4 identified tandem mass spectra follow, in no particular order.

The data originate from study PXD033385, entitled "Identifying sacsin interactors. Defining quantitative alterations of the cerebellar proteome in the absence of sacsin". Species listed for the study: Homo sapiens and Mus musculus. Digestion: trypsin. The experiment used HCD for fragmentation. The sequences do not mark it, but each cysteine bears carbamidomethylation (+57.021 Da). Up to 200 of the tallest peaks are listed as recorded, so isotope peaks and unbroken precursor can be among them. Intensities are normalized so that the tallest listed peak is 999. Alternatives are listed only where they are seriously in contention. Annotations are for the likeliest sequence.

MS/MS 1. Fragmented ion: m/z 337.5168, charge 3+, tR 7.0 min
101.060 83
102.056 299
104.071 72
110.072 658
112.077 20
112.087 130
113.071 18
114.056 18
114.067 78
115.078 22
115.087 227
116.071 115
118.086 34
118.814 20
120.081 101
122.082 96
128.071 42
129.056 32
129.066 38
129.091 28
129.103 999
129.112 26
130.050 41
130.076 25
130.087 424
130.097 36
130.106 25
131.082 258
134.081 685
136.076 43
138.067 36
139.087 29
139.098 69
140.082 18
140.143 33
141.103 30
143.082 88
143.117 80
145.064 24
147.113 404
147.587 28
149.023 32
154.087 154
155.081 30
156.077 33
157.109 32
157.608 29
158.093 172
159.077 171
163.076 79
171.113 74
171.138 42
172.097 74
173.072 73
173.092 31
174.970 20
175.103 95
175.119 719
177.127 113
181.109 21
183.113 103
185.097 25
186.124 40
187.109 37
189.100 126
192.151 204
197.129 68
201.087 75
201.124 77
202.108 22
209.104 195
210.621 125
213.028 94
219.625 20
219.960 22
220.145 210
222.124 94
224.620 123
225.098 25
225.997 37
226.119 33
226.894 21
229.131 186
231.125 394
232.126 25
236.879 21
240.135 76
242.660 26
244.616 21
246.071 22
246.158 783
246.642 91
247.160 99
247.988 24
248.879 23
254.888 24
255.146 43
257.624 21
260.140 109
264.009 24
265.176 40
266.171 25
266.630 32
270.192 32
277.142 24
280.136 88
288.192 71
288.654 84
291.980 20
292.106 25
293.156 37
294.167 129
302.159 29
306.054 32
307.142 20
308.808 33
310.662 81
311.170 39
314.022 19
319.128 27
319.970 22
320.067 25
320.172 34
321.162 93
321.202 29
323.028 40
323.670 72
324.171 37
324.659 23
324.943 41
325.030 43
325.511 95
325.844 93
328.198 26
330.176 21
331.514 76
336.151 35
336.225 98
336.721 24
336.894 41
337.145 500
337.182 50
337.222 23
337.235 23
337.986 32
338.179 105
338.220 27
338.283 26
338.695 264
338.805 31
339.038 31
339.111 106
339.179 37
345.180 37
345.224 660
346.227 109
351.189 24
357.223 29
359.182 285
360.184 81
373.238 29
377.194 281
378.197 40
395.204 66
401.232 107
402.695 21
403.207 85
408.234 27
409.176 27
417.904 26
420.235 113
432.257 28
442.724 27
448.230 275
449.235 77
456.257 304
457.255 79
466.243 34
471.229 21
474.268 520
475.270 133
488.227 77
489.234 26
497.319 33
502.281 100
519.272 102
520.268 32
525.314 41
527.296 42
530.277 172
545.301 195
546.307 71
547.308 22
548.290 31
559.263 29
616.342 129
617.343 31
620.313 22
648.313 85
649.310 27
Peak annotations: 175.119: y1, 246.158: y2, 345.224: y3, 474.268: y4, 545.301: y5, 616.342: y6, 395.204: b3, 466.243: b4, 157.109: y1-H2O, 158.093: y1-NH3, 229.131: y2-NH3, 328.198: y3-NH3, 456.257: y4-H2O, 527.296: y5-H2O, 240.135: b2-H2O, 377.194: b3-H2O, 189.100: b3-H2O(2+), 448.230: b4-H2O, 224.620: b4-H2O(2+), 519.272: b5-H2O, 260.140: b5-H2O(2+), 648.313: b6-H2O, 324.659: b6-H2O(2+), 102.056: a1, 331.514: p-H2O(3+), 408.234: int. KHAA, 110.072: imm(H), 112.087: imm(R-NH3), 247.160: y2 13C, 346.227: y3 13C, 378.197: b3-H2O 13C, 449.235: b4-H2O 13C, 475.270: y4 13C, 546.307: y5 13C, 547.308: y5 13C2, 617.343: y6 13C
Putative peptide: EKHAAEVAR, probability 0.99
Molecular formula: C42H71N15O14; Matched intensity: 36%; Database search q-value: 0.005; Source protein: Nestin (NES, P48681); Residues: 73-81; Taxon: Homo sapiens

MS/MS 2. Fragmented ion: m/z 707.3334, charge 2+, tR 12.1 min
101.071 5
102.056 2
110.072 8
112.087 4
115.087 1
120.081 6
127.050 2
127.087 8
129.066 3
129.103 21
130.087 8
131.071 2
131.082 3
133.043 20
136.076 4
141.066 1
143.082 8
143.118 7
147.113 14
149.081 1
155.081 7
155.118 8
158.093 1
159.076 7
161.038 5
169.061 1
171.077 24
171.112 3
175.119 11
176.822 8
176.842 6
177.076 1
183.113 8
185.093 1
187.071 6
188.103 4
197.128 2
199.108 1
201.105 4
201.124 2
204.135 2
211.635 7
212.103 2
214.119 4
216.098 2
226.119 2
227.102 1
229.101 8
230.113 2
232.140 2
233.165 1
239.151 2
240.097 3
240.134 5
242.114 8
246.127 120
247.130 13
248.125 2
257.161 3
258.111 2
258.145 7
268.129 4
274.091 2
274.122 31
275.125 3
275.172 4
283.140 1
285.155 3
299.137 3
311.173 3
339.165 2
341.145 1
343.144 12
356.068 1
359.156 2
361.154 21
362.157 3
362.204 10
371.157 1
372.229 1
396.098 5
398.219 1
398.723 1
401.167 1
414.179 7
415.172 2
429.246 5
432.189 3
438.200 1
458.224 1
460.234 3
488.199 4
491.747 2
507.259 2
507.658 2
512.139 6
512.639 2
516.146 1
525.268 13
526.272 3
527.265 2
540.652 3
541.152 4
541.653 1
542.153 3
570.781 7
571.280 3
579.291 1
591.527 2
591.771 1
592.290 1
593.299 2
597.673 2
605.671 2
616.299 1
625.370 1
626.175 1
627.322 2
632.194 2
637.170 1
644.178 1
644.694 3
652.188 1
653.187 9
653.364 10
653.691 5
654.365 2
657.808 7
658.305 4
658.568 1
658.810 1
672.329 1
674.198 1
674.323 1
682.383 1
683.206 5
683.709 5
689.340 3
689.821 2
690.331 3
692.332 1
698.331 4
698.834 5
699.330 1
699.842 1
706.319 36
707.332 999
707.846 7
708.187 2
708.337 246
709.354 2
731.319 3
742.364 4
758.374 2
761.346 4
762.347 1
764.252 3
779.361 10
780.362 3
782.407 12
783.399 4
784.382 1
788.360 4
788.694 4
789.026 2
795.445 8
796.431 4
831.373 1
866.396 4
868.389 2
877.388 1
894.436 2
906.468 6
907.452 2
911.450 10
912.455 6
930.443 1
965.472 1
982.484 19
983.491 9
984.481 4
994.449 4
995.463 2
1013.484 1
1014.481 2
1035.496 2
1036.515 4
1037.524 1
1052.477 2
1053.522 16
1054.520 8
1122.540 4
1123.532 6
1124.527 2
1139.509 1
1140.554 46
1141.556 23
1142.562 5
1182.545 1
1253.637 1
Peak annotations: 147.113: y1, 275.172: y2, 362.204: y3, 525.268: y4, 653.364: y5, 782.407: y6, 911.450: y7, 982.484: y8, 491.747: y8(2+), 1053.522: y9, 527.265: y9(2+), 1140.554: y10, 570.781: y10(2+), 1253.637: y11, 627.322: y11(2+), 274.122: b2, 361.154: b3, 432.189: b4, 1052.477: b9, 1139.509: b10, 129.103: y1-H2O, 130.087: y1-NH3, 257.161: y2-H2O, 258.145: y2-NH3, 507.259: y4-H2O, 1122.540: y10-H2O, 1123.532: y10-NH3, 343.144: b3-H2O, 414.179: b4-H2O, 133.043: a1, 246.127: a2, 698.331: p-H2O(2+), 115.087: int. AA-CO, 131.082: int. SA-CO, 141.066: int. SA-H2O, 143.082: int. AA, 159.076: int. SA, 183.113: int. LS-H2O, 188.103: int. SQ-CO, 201.124: int. LS, 212.103: int. SAA-H2O, 216.098: int. SQ, 230.113: int. SAA, 359.156: int. SAAE, 401.167: int. AAEE, 458.224: int. AEEK, 101.071: imm(Q), 102.056: imm(E), 136.076: imm(Y), 247.130: a2 13C, 275.125: b2 13C, 362.157: b3 13C, 526.272: y4 13C, 571.280: y10(2+) 13C, 654.365: y5 13C, 698.834: p-H2O(2+) 13C, 699.330: p-H2O(2+) 13C2, 912.455: y7 13C, 983.491: y8 13C, 1054.520: y9 13C, 1124.527: y10-NH3 13C, 1141.556: y10 13C, 1142.562: y10 13C2
Putative peptide: CLSAAEEKYSQK, probability 0.90
Molecular formula: C59H96N16O22S; Matched intensity: 25%; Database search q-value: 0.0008

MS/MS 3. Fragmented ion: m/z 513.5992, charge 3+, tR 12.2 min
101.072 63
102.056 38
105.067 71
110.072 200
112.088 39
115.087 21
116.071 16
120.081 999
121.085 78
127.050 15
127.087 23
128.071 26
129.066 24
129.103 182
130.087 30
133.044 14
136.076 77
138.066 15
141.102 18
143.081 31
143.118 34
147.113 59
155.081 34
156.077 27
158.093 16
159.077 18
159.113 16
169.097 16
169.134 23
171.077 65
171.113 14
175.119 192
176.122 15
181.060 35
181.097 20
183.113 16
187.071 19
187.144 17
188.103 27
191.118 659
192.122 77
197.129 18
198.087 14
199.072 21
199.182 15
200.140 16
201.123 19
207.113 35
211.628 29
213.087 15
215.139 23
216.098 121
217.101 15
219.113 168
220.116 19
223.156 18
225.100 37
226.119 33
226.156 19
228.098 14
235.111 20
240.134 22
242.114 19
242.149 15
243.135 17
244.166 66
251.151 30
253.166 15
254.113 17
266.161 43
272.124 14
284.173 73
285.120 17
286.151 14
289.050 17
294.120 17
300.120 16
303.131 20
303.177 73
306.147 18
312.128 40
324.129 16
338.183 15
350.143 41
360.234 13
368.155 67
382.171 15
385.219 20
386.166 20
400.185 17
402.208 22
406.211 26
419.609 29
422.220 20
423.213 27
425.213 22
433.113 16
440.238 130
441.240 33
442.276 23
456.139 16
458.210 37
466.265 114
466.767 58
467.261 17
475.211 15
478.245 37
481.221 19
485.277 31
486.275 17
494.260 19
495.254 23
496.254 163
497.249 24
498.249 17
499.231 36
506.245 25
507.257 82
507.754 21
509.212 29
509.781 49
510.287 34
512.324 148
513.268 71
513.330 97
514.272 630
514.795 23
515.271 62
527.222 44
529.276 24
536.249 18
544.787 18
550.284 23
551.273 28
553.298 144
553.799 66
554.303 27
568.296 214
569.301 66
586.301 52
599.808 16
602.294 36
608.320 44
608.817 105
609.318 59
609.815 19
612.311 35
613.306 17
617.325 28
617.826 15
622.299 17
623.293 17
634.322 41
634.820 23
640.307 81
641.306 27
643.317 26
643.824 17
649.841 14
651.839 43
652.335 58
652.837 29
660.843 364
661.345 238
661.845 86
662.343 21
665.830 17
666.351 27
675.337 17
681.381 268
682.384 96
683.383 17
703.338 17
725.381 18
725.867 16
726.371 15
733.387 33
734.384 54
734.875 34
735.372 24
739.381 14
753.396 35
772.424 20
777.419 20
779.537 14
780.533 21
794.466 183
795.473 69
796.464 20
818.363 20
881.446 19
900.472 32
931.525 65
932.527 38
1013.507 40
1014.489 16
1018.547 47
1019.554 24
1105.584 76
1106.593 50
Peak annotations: 175.119: y1, 303.177: y2, 440.238: y3, 568.296: y4, 681.381: y5, 794.466: y6, 931.525: y7, 466.265: y7(2+), 1018.547: y8, 509.781: y8(2+), 1105.584: y9, 553.298: y9(2+), 617.325: y10(2+), 660.843: y11(2+), 734.384: y12(2+), 219.113: b2, 306.147: b3, 550.284: b10(2+), 158.093: y1-NH3, 286.151: y2-NH3, 423.213: y3-NH3, 551.273: y4-NH3, 544.787: y9-NH3(2+), 608.320: y10-H2O(2+), 608.817: y10-NH3(2+), 651.839: y11-H2O(2+), 652.335: y11-NH3(2+), 725.867: y12-NH3(2+), 191.118: a2, 188.103: int. SQ-CO, 198.087: int. SQ-H2O, 216.098: int. SQ, 223.156: int. HL-CO, 225.100: int. SH, 242.149: int. IQ, 251.151: int. HL, 285.120: int. SQS-H2O, 294.120: int. SSH-H2O, 303.131: int. SQS, 312.128: int. SSH, 338.183: int. SHL, 425.213: int. SSHL, 101.072: imm(Q), 110.072: imm(H), 112.088: imm(R-NH3), 120.081: imm(F), 121.085: imm(F) 13C, 176.122: y1 13C, 192.122: a2 13C, 217.101: int. SQ 13C, 220.116: b2 13C, 441.240: y3 13C, 466.767: y7(2+) 13C, 510.287: y8(2+) 13C, 553.799: y9(2+) 13C, 554.303: y9(2+) 13C2, 569.301: y4 13C, 609.318: y10-NH3(2+) 13C, 609.815: y10-NH3(2+) 13C2, 617.826: y10(2+) 13C, 652.837: y11-NH3(2+) 13C, 661.345: y11(2+) 13C, 661.845: y11(2+) 13C2, 662.343: y11(2+) 13C3, 682.384: y5 13C, 683.383: y5 13C2, 726.371: y12-NH3(2+) 13C, 795.473: y6 13C, 932.527: y7 13C, 1019.554: y8 13C, 1106.593: y9 13C
Putative peptide: AFSQSSHLIQHQR, probability 0.99
Molecular formula: C66H103N23O20; Matched intensity: 58%; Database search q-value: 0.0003; Source protein: Zinc finger protein 3 (ZNF3, P17036); Residues: 236-248; Taxon: Homo sapiens

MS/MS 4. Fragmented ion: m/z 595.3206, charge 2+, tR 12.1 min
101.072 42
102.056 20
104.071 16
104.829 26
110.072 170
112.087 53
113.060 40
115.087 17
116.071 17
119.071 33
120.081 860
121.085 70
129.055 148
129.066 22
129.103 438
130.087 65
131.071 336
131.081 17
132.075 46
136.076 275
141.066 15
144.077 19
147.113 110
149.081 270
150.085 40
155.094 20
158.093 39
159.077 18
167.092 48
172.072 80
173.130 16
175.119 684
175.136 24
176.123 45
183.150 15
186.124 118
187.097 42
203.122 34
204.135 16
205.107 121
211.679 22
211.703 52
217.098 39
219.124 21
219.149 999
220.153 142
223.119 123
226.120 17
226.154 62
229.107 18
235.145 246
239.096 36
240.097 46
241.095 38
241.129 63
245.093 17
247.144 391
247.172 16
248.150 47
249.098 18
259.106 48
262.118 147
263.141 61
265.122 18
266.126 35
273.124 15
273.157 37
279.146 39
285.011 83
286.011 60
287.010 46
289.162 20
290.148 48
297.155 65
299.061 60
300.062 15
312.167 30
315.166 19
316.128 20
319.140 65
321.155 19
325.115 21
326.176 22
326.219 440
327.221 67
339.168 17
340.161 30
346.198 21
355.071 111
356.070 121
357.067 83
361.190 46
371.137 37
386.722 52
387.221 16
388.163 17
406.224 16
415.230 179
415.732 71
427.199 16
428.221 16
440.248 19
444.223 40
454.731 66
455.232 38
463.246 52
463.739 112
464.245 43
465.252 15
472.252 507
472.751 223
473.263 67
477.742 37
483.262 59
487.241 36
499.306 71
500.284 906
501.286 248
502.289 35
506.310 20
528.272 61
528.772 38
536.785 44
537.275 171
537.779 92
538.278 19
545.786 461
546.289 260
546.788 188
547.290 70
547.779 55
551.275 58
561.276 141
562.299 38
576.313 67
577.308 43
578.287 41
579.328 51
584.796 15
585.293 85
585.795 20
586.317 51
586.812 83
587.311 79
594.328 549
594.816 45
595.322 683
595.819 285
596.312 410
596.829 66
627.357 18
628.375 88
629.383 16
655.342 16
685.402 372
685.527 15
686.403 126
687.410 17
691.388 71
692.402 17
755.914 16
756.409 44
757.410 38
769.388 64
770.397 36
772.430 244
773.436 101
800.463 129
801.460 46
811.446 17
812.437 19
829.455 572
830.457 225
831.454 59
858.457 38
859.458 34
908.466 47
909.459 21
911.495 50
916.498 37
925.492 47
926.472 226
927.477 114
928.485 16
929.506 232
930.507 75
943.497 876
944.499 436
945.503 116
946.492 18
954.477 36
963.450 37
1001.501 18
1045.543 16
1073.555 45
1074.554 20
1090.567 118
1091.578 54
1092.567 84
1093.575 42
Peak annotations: 175.119: y1, 290.148: y2, 500.284: y4, 628.375: y5, 685.402: y6, 772.430: y7, 386.722: y7(2+), 829.455: y8, 415.230: y8(2+), 943.497: y9, 472.252: y9(2+), 1090.567: y10, 545.786: y10(2+), 247.144: b2, 361.190: b3, 158.093: y1-NH3, 483.262: y4-NH3, 811.446: y8-H2O, 406.224: y8-H2O(2+), 925.492: y9-H2O, 926.472: y9-NH3, 463.246: y9-H2O(2+), 463.739: y9-NH3(2+), 536.785: y10-H2O(2+), 537.275: y10-NH3(2+), 219.149: a2, 586.317: p-H2O(2+), 586.812: p-NH3(2+), 595.322: p(2+), 144.077: int. NG-CO, 172.072: int. NG, 186.124: int. GK, 226.154: int. KP, 241.095: int. NGS-H2O, 259.106: int. NGS, 262.118: int. FN, 273.157: int. SGK, 316.128: int. NGSG, 319.140: int. FNG, 112.087: imm(R-NH3), 120.081: imm(F), 121.085: imm(F) 13C, 176.123: y1 13C, 220.153: a2 13C, 248.150: b2 13C, 387.221: y7(2+) 13C, 415.732: y8(2+) 13C, 464.245: y9-NH3(2+) 13C, 472.751: y9(2+) 13C, 501.286: y4 13C, 502.289: y4 13C2, 537.779: y10-NH3(2+) 13C, 538.278: y10-NH3(2+) 13C2, 546.289: y10(2+) 13C, 546.788: y10(2+) 13C2, 547.290: y10(2+) 13C3, 587.311: p-NH3(2+) 13C, 595.819: p(2+) 13C, 629.383: y5 13C, 686.403: y6 13C, 687.410: y6 13C2, 773.436: y7 13C, 830.457: y8 13C, 831.454: y8 13C2, 927.477: y9-NH3 13C, 928.485: y9-NH3 13C2, 944.499: y9 13C, 945.503: y9 13C2, 1091.578: y10 13C
Putative peptide: VFNGSGKPIDR, probability 0.99
Molecular formula: C52H84N16O16; Matched intensity: 60%; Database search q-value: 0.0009